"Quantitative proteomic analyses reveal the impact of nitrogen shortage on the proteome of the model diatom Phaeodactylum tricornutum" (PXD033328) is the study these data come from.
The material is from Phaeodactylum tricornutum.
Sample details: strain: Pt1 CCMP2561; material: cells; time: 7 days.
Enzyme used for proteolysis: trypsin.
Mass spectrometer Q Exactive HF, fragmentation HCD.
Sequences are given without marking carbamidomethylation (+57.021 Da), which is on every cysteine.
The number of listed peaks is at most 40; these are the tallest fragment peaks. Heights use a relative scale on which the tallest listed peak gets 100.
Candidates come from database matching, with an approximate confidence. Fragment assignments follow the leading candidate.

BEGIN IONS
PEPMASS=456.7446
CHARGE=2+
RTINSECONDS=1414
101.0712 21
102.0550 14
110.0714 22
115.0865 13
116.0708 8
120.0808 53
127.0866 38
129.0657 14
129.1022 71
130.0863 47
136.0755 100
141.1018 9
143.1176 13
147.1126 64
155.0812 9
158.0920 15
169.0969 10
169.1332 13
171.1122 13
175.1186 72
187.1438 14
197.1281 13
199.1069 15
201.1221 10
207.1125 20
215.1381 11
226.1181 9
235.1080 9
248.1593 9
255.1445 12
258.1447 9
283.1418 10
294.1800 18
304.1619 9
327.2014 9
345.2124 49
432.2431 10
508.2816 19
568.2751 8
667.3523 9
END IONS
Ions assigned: 101.07 is a2, 129.07 is b2, 129.10 is y1-H2O, 130.09 is y1-NH3, 136.08 is imm(Y), 147.11 is y1, 248.16 is y2, 327.20 is y3-H2O, 345.21 is y3, 568.28 is b5
Suggested sequence: GAIYYPTK (confident)
Modified residues: none; Formula: C44H65N9O12; Explained intensity: 44%; Bonds covered: 4 of 7; Measured neutral mass: 911.475 Da